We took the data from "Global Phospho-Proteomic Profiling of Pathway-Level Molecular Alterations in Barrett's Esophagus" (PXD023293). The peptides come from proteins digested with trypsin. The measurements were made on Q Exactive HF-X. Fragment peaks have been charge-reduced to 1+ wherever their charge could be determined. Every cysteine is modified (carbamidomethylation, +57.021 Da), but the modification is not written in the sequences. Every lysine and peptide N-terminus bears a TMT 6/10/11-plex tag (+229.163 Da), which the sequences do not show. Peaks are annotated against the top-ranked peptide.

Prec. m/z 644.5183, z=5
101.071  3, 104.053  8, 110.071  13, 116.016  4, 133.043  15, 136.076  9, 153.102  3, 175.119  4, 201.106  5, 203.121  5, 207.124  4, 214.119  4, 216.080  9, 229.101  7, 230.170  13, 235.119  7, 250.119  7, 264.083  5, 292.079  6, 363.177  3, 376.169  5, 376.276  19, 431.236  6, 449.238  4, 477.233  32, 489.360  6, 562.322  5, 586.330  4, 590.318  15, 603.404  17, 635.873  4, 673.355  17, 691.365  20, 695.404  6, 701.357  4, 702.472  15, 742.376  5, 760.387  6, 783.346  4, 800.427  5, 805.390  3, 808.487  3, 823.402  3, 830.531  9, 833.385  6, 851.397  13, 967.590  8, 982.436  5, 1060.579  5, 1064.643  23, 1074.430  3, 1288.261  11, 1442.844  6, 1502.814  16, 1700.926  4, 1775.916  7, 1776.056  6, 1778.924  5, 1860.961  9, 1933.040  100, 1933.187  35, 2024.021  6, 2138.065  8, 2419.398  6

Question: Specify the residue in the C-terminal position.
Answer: K, that is, lysine.

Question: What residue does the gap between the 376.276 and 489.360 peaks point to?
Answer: For a gap of 113.084, the match is leucine or isoleucine (L/I), with residue mass 113.084.

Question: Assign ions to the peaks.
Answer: y1 = 376.28; y2 = 489.36; y3 = 603.40; y4 = 702.47; y5 = 830.53; y6 = 967.59; y7 = 1064.64; y10 = 1442.84; y12 = 1700.93; y13 = 1860.96; y14 = 2024.02; y15 = 2138.07; b2 = 477.23; b3 = 590.32; b4 = 691.37; b5 = 851.40; b6 = 982.44; b4-H2O = 673.36; b5-H2O = 833.39; a2 = 449.24; a3 = 562.32; a5 = 823.40; internal-PH-CO = 207.12; internal-VN = 214.12; internal-PH = 235.12; internal-CM-CO = 264.08; internal-CM = 292.08; internal-QPH = 363.18; Q immonium = 101.07; M immonium = 104.05; H immonium = 110.07; C(cam) immonium = 133.04; Y immonium = 136.08; cleaved tag = 230.17

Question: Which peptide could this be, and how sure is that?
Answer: SCLTCMVNYCEEHLQPHQVNIK (confidence 0.99)